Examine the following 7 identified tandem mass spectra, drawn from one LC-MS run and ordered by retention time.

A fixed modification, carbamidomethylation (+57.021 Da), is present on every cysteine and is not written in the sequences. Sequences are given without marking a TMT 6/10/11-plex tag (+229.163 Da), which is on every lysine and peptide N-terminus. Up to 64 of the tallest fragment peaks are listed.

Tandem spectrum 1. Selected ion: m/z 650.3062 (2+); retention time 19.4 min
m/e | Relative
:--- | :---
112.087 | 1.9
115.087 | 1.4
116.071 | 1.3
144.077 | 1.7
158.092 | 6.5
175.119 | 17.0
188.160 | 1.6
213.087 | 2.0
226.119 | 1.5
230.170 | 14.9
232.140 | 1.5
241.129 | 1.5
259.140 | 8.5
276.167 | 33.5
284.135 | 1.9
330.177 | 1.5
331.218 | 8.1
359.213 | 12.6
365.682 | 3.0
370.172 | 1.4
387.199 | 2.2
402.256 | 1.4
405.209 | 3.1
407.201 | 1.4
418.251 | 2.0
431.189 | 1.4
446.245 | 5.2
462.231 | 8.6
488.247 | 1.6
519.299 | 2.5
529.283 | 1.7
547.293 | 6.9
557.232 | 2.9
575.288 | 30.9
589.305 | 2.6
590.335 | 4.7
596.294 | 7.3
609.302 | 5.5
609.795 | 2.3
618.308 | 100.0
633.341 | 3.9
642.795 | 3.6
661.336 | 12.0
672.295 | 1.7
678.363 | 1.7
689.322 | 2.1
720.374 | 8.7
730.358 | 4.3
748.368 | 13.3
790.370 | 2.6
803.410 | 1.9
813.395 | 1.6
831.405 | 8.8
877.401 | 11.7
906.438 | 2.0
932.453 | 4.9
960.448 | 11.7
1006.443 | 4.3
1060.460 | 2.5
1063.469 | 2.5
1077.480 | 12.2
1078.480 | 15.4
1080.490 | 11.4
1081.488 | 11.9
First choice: ESTNSM(+15.99)ETR - firm, 99%
What each peak is: 175.119 y1+, 276.167 y2+, 405.209 y3+, 359.213 b1+, 446.245 b2+, 547.293 b3+, 661.336 b4+, 748.368 b5+, 158.092 y1-NH3+, 259.140 y2-NH3+, 387.199 y3-H2O+, 488.247 y4-CH4SO+, 689.322 y6-CH4SO+, 790.370 y7-CH4SO+, 529.283 b3-H2O+, 730.358 b5-H2O+, 831.405 b6-CH4SO+, 877.401 b6-H2O+, 960.448 b7-CH4SO+, 1006.443 b7-H2O+, 331.218 a1+, 418.251 a2+, 519.299 a3+, 633.341 a4+, 720.374 a5+, 618.308 parent-CH4SO++, 112.087 imm R-NH3, 230.170 cleaved tag

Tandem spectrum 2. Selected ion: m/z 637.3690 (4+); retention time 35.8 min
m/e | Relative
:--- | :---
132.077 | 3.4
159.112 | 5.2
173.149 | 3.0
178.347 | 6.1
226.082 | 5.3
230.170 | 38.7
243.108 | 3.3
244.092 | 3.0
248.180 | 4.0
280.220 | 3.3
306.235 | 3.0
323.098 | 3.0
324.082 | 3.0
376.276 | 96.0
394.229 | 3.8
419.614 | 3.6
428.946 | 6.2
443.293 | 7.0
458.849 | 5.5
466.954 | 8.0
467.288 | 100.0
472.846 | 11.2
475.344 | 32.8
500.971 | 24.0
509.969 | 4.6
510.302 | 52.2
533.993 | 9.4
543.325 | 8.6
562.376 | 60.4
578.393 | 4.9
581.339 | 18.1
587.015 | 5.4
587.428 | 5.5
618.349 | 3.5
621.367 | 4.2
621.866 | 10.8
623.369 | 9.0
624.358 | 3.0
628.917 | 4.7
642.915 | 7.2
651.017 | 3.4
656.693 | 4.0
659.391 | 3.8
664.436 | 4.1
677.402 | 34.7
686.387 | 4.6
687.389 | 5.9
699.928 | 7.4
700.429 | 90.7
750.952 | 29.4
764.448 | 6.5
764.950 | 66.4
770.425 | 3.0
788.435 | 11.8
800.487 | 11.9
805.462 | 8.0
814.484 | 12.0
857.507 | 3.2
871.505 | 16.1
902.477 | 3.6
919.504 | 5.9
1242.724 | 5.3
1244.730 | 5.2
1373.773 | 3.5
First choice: KKPNEDEVNQDSVK - firm, 99%
What each peak is: 376.276 y1+, 475.344 y2+, 562.376 y3+, 677.402 y4+, 805.462 y5+, 919.504 y6+, 587.428 b1+, 472.846 b2++, 578.393 b4++, 642.915 b5++, 428.946 b5+++, 700.429 b6++, 467.288 b6+++, 764.950 b7++, 510.302 b7+++, 814.484 b8++, 543.325 b8+++, 871.505 b9++, 581.339 b9+++, 659.391 y4-H2O+, 788.435 y5-NH3+, 394.229 y5-H2O++, 902.477 y6-NH3+, 226.082 int(NE-H2O), 243.108 int(NQ), 244.092 int(NE), 230.170 cleaved tag

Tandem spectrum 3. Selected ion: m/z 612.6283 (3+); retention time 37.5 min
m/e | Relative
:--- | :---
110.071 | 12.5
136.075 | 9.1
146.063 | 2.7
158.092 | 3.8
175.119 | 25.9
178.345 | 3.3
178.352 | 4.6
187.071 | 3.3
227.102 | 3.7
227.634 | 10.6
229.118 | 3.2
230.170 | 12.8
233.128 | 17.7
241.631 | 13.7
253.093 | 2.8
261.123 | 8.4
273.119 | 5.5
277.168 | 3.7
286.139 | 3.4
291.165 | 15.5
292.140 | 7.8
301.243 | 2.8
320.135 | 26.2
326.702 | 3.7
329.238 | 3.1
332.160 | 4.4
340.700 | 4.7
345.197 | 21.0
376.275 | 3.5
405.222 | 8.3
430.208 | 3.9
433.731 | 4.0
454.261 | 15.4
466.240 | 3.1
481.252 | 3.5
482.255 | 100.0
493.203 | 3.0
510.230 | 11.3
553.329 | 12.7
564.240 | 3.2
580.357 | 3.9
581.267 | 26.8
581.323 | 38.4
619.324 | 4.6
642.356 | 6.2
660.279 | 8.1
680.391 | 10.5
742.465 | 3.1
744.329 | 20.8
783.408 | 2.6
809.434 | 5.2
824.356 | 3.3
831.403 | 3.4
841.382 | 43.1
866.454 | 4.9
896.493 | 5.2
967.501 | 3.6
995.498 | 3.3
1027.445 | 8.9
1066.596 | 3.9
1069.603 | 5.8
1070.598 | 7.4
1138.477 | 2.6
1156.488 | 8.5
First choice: DHVVEGEPYAGYDR - firm, 99%
What each peak is: 175.119 y1+, 510.230 y4+, 581.267 y5+, 744.329 y6+, 841.382 y7+, 1027.445 y9+, 1156.488 y10+, 345.197 b1+, 482.255 b2+, 241.631 b2++, 581.323 b3+, 291.165 b3++, 680.391 b4+, 340.700 b4++, 809.434 b5+, 405.222 b5++, 866.454 b6+, 433.731 b6++, 995.498 b7+, 158.092 y1-NH3+, 273.119 y2-NH3+, 493.203 y4-NH3+, 564.240 y5-NH3+, 824.356 y7-NH3+, 1138.477 y10-H2O+, 454.261 a2+, 553.329 a3+, 967.501 a7+, 187.071 int(EG), 227.102 int(EP), 229.118 int(VE), 233.128 int(PY-CO), 261.123 int(PY), 286.139 int(VEG), 332.160 int(PYA), 110.071 imm H, 136.075 imm Y, 230.170 cleaved tag

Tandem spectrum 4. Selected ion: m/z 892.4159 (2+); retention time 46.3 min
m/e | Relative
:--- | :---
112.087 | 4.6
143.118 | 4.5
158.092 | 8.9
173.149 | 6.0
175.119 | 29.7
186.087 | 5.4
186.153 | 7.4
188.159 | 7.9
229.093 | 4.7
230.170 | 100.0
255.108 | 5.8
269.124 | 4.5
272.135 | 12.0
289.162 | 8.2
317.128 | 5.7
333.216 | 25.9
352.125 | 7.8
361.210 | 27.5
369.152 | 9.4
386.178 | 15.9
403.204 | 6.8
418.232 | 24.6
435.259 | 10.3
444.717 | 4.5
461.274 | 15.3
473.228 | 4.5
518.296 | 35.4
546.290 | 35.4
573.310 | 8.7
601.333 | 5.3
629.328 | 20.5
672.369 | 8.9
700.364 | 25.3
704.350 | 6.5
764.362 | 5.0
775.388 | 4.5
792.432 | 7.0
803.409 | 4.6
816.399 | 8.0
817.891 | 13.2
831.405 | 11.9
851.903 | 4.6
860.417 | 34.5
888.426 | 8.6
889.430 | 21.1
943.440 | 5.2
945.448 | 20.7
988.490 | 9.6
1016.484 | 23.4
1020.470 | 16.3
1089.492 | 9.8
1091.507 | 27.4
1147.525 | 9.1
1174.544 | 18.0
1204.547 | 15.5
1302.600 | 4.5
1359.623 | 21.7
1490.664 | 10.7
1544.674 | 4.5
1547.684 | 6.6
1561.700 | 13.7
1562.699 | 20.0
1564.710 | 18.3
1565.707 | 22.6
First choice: MGQM(+15.99)AMGGAMGINNR - firm, 99%
What each peak is: 175.119 y1+, 289.162 y2+, 403.204 y3+, 573.310 y5+, 704.350 y6+, 775.388 y7+, 889.430 y9+, 1020.470 y10+, 1091.507 y11+, 361.210 b1+, 418.232 b2+, 546.290 b3+, 764.362 b5+, 158.092 y1-NH3+, 272.135 y2-NH3+, 386.178 y3-NH3+, 1174.544 y12-CH4SO+, 1302.600 y13-CH4SO+, 1359.623 y14-CH4SO+, 629.328 b4-CH4SO+, 700.364 b5-CH4SO+, 831.405 b6-CH4SO+, 888.426 b7-CH4SO+, 945.448 b8-CH4SO+, 1016.484 b9-CH4SO+, 1147.525 b10-CH4SO+, 1204.547 b11-CH4SO+, 333.216 a1+, 518.296 a3+, 860.417 parent-CH4SO++, 186.087 int(GGA), 317.128 int(AMGG), 112.087 imm R-NH3, 230.170 cleaved tag

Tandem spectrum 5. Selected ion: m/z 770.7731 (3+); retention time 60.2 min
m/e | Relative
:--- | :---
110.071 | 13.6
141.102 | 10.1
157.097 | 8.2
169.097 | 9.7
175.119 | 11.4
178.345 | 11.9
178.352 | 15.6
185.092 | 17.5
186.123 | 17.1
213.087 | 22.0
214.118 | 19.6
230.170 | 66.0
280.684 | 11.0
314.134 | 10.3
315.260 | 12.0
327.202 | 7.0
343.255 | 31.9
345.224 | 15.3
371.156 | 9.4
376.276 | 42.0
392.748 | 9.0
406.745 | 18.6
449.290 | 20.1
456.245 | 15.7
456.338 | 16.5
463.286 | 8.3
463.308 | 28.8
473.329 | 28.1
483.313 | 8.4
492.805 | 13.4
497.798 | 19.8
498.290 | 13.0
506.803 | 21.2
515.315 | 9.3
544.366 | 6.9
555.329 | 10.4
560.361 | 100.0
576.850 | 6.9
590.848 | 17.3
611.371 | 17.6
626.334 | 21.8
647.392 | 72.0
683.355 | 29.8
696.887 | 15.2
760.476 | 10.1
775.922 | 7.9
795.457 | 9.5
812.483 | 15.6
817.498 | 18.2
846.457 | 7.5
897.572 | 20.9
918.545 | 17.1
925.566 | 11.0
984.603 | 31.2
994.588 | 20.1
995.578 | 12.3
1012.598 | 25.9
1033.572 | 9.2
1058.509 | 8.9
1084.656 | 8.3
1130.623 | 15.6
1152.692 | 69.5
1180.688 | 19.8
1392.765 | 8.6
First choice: RELPSLSPAPDTGLSPSK - firm, 99%
What each peak is: 376.276 y1+, 463.308 y2+, 560.361 y3+, 280.684 y3++, 647.392 y4+, 760.476 y5+, 817.498 y6+, 918.545 y7+, 1033.572 y8+, 1130.623 y9+, 515.315 b2+, 812.483 b5+, 406.745 b5++, 925.566 b6+, 463.286 b6++, 1012.598 b7+, 506.803 b7++, 555.329 b8++, 1180.688 b9+, 590.848 b9++, 1392.765 b11+, 696.887 b11++, 775.922 b13++, 498.290 b2-NH3+, 611.371 b3-NH3+, 795.457 b5-NH3+, 994.588 b7-H2O+, 995.578 b7-NH3+, 497.798 b7-H2O++, 897.572 a6+, 984.603 a7+, 1152.692 a9+, 141.102 int(PA-CO), 157.097 int(PS-CO), 169.097 int(PA), 185.092 int(PS), 213.087 int(PD), 314.134 int(PDT), 371.156 int(PDTG), 230.170 cleaved tag

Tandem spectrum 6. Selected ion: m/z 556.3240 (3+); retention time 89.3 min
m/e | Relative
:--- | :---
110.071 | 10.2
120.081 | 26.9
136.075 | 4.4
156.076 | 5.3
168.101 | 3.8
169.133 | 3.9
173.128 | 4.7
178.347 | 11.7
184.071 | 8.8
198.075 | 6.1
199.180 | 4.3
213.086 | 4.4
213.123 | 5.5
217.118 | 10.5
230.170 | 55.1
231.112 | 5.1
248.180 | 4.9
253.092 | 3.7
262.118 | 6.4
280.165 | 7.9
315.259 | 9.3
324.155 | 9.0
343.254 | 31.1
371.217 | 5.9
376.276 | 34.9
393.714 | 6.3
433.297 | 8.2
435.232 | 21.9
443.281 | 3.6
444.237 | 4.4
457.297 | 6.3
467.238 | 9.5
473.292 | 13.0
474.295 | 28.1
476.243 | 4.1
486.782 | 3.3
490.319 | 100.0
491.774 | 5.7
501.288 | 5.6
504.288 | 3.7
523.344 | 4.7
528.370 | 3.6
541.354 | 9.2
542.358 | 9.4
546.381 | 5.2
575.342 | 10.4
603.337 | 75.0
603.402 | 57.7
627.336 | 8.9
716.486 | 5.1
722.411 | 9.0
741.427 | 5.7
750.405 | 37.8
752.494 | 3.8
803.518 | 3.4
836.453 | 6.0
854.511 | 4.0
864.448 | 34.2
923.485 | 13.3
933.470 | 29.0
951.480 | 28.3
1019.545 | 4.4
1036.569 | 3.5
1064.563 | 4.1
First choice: LMEFNSLINK - firm, 99%
What each peak is: 376.276 y1+, 490.319 y2+, 603.402 y3+, 716.486 y4+, 803.518 y5+, 343.254 b1+, 474.295 b2+, 603.337 b3+, 750.405 b4+, 864.448 b5+, 951.480 b6+, 1064.563 b7+, 473.292 y2-NH3+, 933.470 b6-H2O+, 315.259 a1+, 575.342 a3+, 722.411 a4+, 836.453 a5+, 923.485 a6+, 1036.569 a7+, 262.118 int(FN), 120.081 imm F, 230.170 cleaved tag

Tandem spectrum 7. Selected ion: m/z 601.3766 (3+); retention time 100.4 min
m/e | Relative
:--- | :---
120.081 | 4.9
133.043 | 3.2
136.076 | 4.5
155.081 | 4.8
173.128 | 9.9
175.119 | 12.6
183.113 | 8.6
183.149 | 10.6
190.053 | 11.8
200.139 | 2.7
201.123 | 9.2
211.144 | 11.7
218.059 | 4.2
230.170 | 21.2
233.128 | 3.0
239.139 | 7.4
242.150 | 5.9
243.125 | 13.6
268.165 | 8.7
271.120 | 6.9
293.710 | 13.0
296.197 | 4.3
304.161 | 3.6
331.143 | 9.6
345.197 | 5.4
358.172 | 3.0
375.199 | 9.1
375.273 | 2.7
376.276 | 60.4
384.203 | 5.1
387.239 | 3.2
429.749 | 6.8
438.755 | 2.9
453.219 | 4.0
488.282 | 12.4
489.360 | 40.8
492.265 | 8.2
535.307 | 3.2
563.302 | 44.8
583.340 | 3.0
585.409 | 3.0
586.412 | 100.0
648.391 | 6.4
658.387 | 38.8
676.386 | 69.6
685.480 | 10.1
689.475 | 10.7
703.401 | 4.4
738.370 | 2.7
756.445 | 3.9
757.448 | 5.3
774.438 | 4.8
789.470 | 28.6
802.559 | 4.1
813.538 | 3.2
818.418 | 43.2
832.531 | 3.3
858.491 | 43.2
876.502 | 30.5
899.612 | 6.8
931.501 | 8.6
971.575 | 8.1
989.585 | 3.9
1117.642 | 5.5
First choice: DFALLSLQVPLK - firm, 99%
What each peak is: 376.276 y1+, 489.360 y2+, 586.412 y3+, 293.710 y3++, 685.480 y4+, 813.538 y5+, 345.197 b1+, 492.265 b2+, 563.302 b3+, 676.386 b4+, 789.470 b5+, 876.502 b6+, 989.585 b7+, 1117.642 b8+, 858.491 b6-H2O+, 971.575 b7-H2O+, 535.307 a3+, 648.391 a4+, 173.128 int(LS-CO), 183.113 int(LS-H2O), 183.149 int(PL-CO), 201.123 int(LS), 211.144 int(PL), 242.150 int(LQ), 120.081 imm F, 230.170 cleaved tag

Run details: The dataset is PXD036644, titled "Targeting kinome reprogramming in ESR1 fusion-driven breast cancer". The study covers Homo sapiens and Mus musculus. Sample conditions: material: patient-derived xenograft tumor; clinical group: ER-positive breast cancer; fraction: 04. The digestion used trypsin. Instrument: LTQ Orbitrap; fragmentation: HCD.